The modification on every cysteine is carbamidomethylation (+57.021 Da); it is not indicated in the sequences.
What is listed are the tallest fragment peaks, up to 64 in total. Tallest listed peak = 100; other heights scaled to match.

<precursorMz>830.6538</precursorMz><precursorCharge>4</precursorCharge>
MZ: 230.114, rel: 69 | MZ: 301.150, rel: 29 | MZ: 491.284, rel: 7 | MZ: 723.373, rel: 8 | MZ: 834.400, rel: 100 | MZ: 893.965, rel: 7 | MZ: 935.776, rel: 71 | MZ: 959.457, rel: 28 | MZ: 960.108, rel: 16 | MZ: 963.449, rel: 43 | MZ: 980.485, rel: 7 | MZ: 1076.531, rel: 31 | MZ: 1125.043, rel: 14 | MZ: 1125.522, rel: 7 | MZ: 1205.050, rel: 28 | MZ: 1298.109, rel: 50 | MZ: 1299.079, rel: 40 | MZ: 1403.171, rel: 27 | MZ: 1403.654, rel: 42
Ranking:
1. TITQAPIWCSSDLRDGNQSLIEPMDSEKK | 90%
PTMs: only the fixed ones; Formula: C140H227N39O50S2; Calculated monoisotopic mass: 3318.5860 Da; Matched intensity: 81%; Bonds covered: 10 of 28; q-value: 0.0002; From protein: 2-isopropylmalate synthase (leuA, Q88P28); Position in protein: 28-56; Protein's organism: Pseudomonas putida
Peak assignments:
491.284	y4
834.400	y7
963.449	y8
1076.531	y9
980.485	y17^2+
1125.043	y20^2+
1205.050	y21^2+
1298.109	y22^2+
1403.171	y24^2+
935.776	y24^3+
959.457	y25^3+
230.114	internal-TQ
301.150	internal-TQA

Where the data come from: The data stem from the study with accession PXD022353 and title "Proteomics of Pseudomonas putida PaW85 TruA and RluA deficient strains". The sample comes from Pseudomonas putida KT2440. The sample: strain: PaW85 (KT2440 isogenic); material: whole cells; genotype: wild type; medium: M9 glucose + casamino acids; time: mid-log phase. Protease used: trypsin. Note that the instrument was LTQ Orbitrap XL.